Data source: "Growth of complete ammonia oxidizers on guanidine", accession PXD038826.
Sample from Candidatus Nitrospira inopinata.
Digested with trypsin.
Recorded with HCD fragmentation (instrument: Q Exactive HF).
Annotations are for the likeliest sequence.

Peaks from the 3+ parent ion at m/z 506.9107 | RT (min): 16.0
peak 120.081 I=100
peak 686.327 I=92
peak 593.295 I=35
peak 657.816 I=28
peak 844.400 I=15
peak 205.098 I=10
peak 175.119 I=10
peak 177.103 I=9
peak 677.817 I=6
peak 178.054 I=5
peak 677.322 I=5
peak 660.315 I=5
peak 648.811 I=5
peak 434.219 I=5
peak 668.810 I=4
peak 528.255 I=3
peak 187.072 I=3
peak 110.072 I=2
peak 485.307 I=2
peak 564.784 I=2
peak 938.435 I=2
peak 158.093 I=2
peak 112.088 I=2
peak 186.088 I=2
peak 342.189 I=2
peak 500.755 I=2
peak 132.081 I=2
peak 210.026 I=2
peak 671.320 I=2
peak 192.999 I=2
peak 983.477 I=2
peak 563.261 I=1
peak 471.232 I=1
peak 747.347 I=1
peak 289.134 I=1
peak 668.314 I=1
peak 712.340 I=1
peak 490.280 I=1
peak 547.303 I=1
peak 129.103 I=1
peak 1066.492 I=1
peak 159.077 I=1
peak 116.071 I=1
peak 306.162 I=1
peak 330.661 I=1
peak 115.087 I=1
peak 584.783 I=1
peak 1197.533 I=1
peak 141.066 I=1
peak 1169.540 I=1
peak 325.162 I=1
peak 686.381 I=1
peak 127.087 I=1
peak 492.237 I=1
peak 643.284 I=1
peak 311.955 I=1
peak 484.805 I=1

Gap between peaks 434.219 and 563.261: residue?
Between the peaks lies a gap of 129.042, matching glutamate (E), for which the residue mass is 129.043.

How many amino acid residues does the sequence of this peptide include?
A total of 13 residues.

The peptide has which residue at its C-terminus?
R (arginine).

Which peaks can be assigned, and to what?
175.119 y1, 306.162 y2, 434.219 y3, 563.261 y4, 660.315 y5, 330.661 y5++, 747.347 y6, 844.400 y7, 500.755 y8++, 564.784 y9++, 593.295 y10++, 657.816 y11++, 686.327 y12++, 205.098 b2, 158.093 y1-NH3, 289.134 y2-NH3, 643.284 y5-NH3, 983.477 y8-NH3, 492.237 y8-NH3++, 584.783 y10-NH3++, 648.811 y11-H2O++, 677.322 y12-H2O++, 677.817 y12-NH3++, 177.103 a2, 159.077 int GE-CO, 186.088 int GQ, 187.072 int GE, 342.189 int GQR, 471.232 int EGQR, 112.088 Imm-R-NH3, 120.081 Imm-F

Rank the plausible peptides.
FGEGQRPSPEQMR [confident]

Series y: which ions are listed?
y1, y2, y3, y4, y5, y6, y7, y8, y9, y10, y11 and y12.

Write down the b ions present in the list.
b2.